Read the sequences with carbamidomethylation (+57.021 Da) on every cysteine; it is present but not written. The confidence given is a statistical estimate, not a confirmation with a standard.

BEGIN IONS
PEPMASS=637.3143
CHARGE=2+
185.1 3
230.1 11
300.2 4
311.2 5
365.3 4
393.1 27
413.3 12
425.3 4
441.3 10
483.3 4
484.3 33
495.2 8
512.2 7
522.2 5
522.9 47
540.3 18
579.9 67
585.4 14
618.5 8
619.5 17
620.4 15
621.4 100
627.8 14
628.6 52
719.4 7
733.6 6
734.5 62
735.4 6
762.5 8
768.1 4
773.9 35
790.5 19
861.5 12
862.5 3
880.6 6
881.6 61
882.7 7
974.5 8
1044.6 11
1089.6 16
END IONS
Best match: DNYFIHAIDR[+10.0083] - 99%
Modifications: a heavy SILAC label on R10
Monoisotopic mass: 1272.6127 Da
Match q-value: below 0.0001
Source protein: Uncharacterized protein (NWMN_1224, A0A0H3KCI8)
Residues: 54-63
Protein's organism: Staphylococcus aureus
Stretches of unproven order: none
Peak identities:
  185.1 y1
  230.1 b2
  300.2 y2
  311.2 y5²⁺
  365.3 a3
  393.1 b3
  413.3 y3
  441.3 y7²⁺
  484.3 y4
  512.2 a4
  522.2 b4-H2O
  522.9 y8²⁺
  540.3 b4
  579.9 y9²⁺
  621.4 y5
  628.6 precursor-H2O²⁺
  734.5 y6
  735.4 y6 M+1
  762.5 a6
  790.5 b6
  861.5 b7
  862.5 b7 M+1
  881.6 y7
  882.7 y7 M+1
  974.5 b8
  1044.6 y8
  1089.6 b9

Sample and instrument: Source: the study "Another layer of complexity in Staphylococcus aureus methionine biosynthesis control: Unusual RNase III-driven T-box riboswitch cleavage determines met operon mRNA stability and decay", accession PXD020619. The sample comes from Staphylococcus aureus subsp. aureus str. Newman. Recorded for this sample: strain: Newman; material: cells; medium: chemically defined medium without methionine; treatment: methionine addition after methionine deprivation; dose: 10 mM methionine. Protein digestion was performed with trypsin. Fragment tolerance: 0.5 m/z.